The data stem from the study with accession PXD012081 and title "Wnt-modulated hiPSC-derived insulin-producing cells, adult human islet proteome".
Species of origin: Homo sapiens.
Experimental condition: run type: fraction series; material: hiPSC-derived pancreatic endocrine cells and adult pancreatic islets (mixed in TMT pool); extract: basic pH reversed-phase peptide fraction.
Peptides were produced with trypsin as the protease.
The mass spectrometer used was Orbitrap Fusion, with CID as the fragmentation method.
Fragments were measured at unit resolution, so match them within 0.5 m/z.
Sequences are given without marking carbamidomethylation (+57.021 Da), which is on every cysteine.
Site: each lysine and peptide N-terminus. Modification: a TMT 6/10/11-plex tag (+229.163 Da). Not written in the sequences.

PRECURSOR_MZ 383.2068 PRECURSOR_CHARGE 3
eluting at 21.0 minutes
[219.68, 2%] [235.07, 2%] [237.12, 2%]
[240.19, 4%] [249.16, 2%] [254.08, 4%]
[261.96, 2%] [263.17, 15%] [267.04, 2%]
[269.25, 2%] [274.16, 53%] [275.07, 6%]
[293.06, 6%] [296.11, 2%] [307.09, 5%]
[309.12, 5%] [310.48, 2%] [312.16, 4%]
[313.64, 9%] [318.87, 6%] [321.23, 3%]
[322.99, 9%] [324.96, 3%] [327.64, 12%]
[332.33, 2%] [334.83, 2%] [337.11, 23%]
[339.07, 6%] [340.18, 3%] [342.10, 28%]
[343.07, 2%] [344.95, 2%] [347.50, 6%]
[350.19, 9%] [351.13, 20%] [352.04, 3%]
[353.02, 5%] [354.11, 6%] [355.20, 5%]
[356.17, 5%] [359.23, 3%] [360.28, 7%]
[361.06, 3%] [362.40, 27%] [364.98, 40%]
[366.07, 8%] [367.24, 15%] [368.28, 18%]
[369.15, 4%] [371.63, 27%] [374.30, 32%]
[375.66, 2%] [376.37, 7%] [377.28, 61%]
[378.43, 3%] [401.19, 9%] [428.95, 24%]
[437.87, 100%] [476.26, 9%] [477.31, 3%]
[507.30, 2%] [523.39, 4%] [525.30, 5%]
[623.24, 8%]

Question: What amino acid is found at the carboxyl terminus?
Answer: Arginine (R).

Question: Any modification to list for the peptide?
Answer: None to report.

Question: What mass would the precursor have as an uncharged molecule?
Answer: 1146.599 Da, which is the difference m/z − 1.00728 multiplied by 3.

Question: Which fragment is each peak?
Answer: b3^2 at 263.17 | y2 at 274.16 | b4-H2O^2 at 327.64 | b1 at 367.24 | precursor-H2O^3 at 377.28 | b6^2 at 437.87 | y4 at 476.26 | y4 13C at 477.31 | b3-H2O at 507.30 | b3 at 525.30 | y5 at 623.24

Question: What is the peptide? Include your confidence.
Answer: HASFSDVR
Probability: 90%

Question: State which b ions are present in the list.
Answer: b1, b3 and b6.

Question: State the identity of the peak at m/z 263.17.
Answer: The ion b3^2 gives the peak at m/z 263.17; it corresponds to the first 3 residues (HAS), charge 2+.